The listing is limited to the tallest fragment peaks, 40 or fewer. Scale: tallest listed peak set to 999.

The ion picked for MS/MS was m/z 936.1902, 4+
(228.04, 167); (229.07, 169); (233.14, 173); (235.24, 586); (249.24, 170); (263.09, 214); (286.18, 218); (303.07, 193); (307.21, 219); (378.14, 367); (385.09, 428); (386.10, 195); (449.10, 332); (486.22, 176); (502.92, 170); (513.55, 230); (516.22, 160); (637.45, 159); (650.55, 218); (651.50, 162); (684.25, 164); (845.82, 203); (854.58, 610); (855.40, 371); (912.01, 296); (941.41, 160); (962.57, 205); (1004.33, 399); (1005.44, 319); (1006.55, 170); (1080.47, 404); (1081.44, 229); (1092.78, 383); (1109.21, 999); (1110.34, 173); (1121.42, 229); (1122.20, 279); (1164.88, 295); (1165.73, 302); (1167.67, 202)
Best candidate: FNHEFEFEYGLIGGAAIDEHHNPLPEETVAAC(cam)K
P(correct): 60%
Measured neutral mass: 3740.732 Da
Ion assignments:
(228.04, 167) "?"; (229.07, 169) "?"; (233.14, 173) "?"; (235.24, 586) "?"; (249.24, 170) "?"; (263.09, 214) "?"; (286.18, 218) "?"; (303.07, 193) "?"; (307.21, 219) "y2"; (378.14, 367) "y3"; (385.09, 428) "?"; (386.10, 195) "?"; (449.10, 332) "y4"; (486.22, 176) "?"; (502.92, 170) "y9++"; (513.55, 230) "?"; (516.22, 160) "?"; (637.45, 159) "?"; (650.55, 218) "?"; (651.50, 162) "?"; (684.25, 164) "?"; (845.82, 203) "?"; (854.58, 610) "?"; (855.40, 371) "?"; (912.01, 296) "?"; (941.41, 160) "?"; (962.57, 205) "?"; (1004.33, 399) "y9"; (1005.44, 319) "y9 isotope"; (1006.55, 170) "?"; (1080.47, 404) "b8 or y20++"; (1081.44, 229) "?"; (1092.78, 383) "?"; (1109.21, 999) "?"; (1110.34, 173) "?"; (1121.42, 229) "?"; (1122.20, 279) "b30+++"; (1164.88, 295) "y22++"; (1165.73, 302) "?"; (1167.67, 202) "?"

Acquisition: Organism: Bacillus subtilis subsp. subtilis NCIB 3610 = ATCC 6051 = DSM 10. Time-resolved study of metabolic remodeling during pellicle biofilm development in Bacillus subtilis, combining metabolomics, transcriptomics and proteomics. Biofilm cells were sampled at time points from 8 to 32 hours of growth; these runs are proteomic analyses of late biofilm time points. The sample: strain: NCIB 3610; material: pellicle biofilm cells; time: 32 h. The protein sample was treated with trypsin for digestion. The fragmentation method was HCD. The fragment scans are low resolution (about ±0.5 m/z).